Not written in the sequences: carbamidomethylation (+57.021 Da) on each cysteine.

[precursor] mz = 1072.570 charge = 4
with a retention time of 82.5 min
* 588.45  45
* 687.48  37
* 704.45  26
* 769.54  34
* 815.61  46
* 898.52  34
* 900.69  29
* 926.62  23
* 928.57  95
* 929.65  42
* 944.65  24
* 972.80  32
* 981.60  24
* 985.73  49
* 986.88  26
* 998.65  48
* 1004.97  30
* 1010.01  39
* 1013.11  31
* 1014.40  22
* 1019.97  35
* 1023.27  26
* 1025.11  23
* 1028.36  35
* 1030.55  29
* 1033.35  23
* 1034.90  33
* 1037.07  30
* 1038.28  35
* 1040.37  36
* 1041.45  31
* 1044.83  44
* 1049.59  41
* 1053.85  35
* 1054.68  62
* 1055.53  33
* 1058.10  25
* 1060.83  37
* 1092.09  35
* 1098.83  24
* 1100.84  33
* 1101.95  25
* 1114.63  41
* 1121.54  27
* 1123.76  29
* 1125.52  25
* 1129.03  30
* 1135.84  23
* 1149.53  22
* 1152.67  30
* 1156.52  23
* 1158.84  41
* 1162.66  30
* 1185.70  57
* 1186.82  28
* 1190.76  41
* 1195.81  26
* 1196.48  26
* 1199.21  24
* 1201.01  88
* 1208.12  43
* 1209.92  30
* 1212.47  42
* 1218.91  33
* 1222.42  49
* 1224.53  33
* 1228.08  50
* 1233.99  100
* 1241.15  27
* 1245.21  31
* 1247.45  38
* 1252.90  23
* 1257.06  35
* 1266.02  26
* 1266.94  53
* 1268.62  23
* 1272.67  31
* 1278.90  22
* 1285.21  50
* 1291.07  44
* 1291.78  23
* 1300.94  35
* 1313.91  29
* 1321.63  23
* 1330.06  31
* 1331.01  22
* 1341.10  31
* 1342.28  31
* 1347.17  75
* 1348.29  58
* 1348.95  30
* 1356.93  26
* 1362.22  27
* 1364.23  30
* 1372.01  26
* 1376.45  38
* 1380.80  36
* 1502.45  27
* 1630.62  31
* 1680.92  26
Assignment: SIKAEEISTLIKQQIQNYQSDIEVQDVGTVIQVGDGIAR via the M+1 peak
Reliability: unlikely
Runners-up: SIKAEEISTLIKQQIQNYQ(+0.98)SDIEVQDVGTVIQVGDGIAR (unlikely); SIKAEEISTLIKQQIQ(+0.98)NYQSDIEVQDVGTVIQVGDGIAR (unlikely); SIKAEEISTLIKQQ(+0.98)IQNYQSDIEVQDVGTVIQVGDGIAR (unlikely)
Measured neutral mass: 4286.251 Da (M+1 peak)
Assigned peaks under the best match: y6 at 588.45 | y7 at 687.48 | y8 at 815.61 | y9 at 928.57 | y9 13C at 929.65 | y28+++ or b27+++ at 1034.90 | b18++ at 1044.83 | y12 or b11 at 1185.70 | b21++ at 1209.92 | b34+++ at 1252.90 | b12 at 1313.91 | b29++ at 1630.62

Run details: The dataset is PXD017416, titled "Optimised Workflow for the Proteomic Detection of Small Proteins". Sample source (organism): Bacillus subtilis subsp. subtilis str. 168. Proteins were subjected to digestion with trypsin. Fragmented using CID. Fragment tolerance: 0.5 m/z.